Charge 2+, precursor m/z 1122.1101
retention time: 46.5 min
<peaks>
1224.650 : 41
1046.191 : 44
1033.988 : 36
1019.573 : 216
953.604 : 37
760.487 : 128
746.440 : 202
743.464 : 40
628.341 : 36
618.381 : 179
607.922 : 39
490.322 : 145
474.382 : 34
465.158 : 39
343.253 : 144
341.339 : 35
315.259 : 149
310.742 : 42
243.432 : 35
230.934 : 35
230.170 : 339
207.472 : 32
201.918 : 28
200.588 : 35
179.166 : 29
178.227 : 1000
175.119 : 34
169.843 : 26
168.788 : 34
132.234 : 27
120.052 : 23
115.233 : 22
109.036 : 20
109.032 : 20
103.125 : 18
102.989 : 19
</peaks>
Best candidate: [TMT6plex]-LFQQIYSDGSDEVK[TMT6plex]R
Confidence: secure, 99%
Mods: a TMT 6/10/11-plex tag on the N-terminus and a TMT 6/10/11-plex tag on K14 | Theoretical neutral mass: 2242.1999 Da | Bond coverage: 7 of 14 | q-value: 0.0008 | From protein: Protein SGT1 homolog (Sugt1, B0BN85) | Observed mass: 2242.206 Da | Residues whose order the peaks leave open: I5-D8, G9-D11, E12-K14
Labelled peaks:
175.119,y1
760.487,y4
1019.573,y7
343.253,b1
490.322,b2
618.381,b3
746.440,b4
1224.650,b8
743.464,y4-NH3
315.259,a1
230.170,cleaved tag

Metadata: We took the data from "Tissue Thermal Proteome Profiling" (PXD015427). The sample was prepared from Rattus norvegicus. The enzyme used for digestion was trypsin. The instrument was Q Exactive, and the fragmentation method was HCD.